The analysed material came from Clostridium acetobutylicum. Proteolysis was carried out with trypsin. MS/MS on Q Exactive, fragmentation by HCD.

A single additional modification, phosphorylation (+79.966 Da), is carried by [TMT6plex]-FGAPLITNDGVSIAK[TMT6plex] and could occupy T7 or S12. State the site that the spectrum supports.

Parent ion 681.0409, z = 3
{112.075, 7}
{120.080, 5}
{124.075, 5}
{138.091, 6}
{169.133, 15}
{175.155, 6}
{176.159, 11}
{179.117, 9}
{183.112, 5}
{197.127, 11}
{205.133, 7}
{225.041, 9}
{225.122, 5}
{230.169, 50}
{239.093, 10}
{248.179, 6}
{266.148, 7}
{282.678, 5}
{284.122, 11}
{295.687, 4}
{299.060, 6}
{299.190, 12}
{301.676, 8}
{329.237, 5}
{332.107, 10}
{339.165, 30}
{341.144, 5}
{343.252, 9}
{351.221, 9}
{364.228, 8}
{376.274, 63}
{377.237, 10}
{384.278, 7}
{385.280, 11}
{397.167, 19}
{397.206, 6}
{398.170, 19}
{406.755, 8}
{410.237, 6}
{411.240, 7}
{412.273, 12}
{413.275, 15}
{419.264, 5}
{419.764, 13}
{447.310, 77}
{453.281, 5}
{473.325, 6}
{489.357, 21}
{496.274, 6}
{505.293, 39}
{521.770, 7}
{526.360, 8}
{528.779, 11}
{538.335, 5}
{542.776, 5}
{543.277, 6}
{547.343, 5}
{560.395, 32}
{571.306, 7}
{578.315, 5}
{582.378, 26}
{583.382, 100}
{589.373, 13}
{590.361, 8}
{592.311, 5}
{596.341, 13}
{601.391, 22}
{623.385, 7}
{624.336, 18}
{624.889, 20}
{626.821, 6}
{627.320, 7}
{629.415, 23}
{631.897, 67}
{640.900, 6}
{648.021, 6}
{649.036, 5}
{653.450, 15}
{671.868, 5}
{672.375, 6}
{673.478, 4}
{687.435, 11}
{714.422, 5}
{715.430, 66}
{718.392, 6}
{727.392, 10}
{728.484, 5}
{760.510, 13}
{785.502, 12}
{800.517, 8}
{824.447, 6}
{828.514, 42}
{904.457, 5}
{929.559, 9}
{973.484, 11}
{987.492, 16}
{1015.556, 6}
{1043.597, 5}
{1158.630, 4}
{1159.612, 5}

The site that agrees with y4 at 727.392, b7 at 929.559 and b8 at 1043.597 is S12 and not T7. The modification is assigned to S12: [TMT6plex]-FGAPLITNDGVS[Phospho]IAK[TMT6plex].

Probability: 99%
Matched peaks: 447.310 is y2 | 715.430 is b5 | 376.274 is y1 | 230.169 is intact tag | 828.514 is b6 | 505.293 is b3 | 560.395 is y3 | 629.415 is y4-H3PO4 | 785.502 is y6-H3PO4 | 687.435 is a5 | 377.237 is b1 | 727.392 is y4 | 929.559 is b7 | 800.517 is a6 | 120.080 is immonium F | 728.484 is y5-H3PO4 | 1043.597 is b8 | 1158.630 is b9